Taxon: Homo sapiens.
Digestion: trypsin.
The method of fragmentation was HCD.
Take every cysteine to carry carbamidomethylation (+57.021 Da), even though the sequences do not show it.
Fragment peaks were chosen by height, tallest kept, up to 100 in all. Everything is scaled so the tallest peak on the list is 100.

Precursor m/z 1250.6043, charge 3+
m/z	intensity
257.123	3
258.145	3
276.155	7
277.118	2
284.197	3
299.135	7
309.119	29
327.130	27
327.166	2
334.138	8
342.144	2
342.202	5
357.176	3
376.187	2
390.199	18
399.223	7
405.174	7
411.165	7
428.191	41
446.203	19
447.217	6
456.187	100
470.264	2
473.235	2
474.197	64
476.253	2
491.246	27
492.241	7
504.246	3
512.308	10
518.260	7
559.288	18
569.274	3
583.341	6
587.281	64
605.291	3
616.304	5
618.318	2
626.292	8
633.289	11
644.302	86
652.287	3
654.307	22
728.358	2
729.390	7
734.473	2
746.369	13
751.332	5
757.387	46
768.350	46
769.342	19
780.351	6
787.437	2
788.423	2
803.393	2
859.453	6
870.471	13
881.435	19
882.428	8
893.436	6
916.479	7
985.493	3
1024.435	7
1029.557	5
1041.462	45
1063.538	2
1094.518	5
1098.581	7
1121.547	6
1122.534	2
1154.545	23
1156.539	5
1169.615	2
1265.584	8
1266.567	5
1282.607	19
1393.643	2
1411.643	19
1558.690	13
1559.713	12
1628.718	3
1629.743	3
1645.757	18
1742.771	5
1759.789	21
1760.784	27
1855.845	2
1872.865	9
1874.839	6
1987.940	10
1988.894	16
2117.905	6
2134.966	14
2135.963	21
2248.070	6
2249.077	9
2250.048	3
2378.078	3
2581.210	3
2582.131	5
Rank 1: [Gln->pyro-Glu]-QGASFIGILDIAGFEIFDLNSFEQLCINYTNEK
Certainty: 0.99
Could also be: none
Theoretical neutral mass: 3748.7971 Da
Mass error: -1.6 ppm
Intensity explained: 78%
Bonds covered: 24 of 32
Source protein: Myosin-9 (MYH9, P35579)
Position in protein: 443-475
Precursor neutral mass: 3748.791 Da
Order taken from the database: Q1-S4, G13-E15, F17-D18, S21-F22, E32-K33
Identified fragments:
276.155: y2
390.199: y3
491.246: y4
654.307: y5
768.350: y6
881.435: y7
1041.462: y8
1154.545: y9
1282.607: y10
1411.643: y11
1645.757: y13
1759.789: y14
1872.865: y15
2134.966: y17
2248.070: y18
2581.210: y21
327.130: b4
474.197: b5
587.281: b6
644.302: b7
757.387: b8
870.471: b9
985.493: b10
1098.581: b11
1169.615: b12
258.145: y2-H2O
473.235: y4-H2O
751.332: y6-NH3
1024.435: y8-NH3
1265.584: y10-NH3
633.289: y10-NH3^2
1393.643: y11-H2O
1628.718: y13-NH3
1742.771: y14-NH3
1855.845: y15-NH3
309.119: b4-H2O
456.187: b5-H2O
569.274: b6-H2O
626.292: b7-H2O
299.135: a4
446.203: a5
559.288: a6
616.304: a7
729.390: a8
277.118: int FE
284.197: int IGI
334.138: int GFE
342.202: int ILD
357.176: int DIAG
376.187: int IFD
399.223: int GILD
405.174: int FEQ
492.241: int INYT
518.260: int FEQL
1760.784: y14 isotope
2135.963: y17 isotope
2249.077: y18 isotope